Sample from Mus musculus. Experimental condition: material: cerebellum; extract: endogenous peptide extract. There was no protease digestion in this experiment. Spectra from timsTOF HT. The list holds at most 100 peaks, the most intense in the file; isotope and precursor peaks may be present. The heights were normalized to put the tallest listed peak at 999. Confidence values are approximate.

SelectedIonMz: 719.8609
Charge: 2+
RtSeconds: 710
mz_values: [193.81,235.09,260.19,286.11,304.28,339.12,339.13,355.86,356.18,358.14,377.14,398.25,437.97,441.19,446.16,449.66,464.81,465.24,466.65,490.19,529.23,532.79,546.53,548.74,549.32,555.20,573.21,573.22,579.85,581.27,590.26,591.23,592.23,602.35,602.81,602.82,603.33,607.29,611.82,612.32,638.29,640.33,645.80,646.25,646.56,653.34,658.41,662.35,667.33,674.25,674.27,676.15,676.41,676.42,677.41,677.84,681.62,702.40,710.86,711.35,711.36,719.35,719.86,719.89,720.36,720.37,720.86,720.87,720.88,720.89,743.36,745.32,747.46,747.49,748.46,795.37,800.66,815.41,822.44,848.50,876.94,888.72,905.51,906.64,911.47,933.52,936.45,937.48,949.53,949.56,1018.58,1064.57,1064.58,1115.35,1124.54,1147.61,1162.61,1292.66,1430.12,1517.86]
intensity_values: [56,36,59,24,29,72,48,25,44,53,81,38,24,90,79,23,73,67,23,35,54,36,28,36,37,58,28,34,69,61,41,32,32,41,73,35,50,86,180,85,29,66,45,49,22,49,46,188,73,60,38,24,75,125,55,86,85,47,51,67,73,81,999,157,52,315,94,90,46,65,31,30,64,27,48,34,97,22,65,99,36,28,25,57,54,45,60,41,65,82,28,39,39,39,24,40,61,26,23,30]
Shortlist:
1. DTGTDTTAPRYLK (high)
Modifications: none
Formula: C61H99N17O23
Precursor error: -1.9 ppm
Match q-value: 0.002
Source protein: Microtubule-associated protein 6 (Map6, Q7TSJ2)
Location: 773-785
Taxon: Mus musculus
Fragment matches: 260.19 = y_2, 676.42 = y_5, 747.46 = y_6, 848.50 = y_7, 949.53 = y_8, 1064.58 = y_9, 532.79 = y_9(2+), 611.82 = y_11(2+), 662.35 = y_12(2+), 591.23 = b_6, 590.26 = b_11(2+), 1147.61 = y_10-H2O, 602.82 = y_11-H2O(2+), 653.34 = y_12-H2O(2+), 573.21 = b_6-H2O, 674.27 = b_7-H2O, 581.27 = b_11-H2O(2+), 638.29 = b_12-NH3(2+), 710.86 = precursor-H2O(2+), 711.35 = precursor-NH3(2+), 719.86 = precursor(2+), 603.33 = y_11-H2O(2+)+i, 612.32 = y_11(2+)+i, 677.41 = y_5+i, 711.36 = precursor-H2O(2+)+i, 720.37 = precursor(2+)+i, 720.87 = precursor(2+)+2i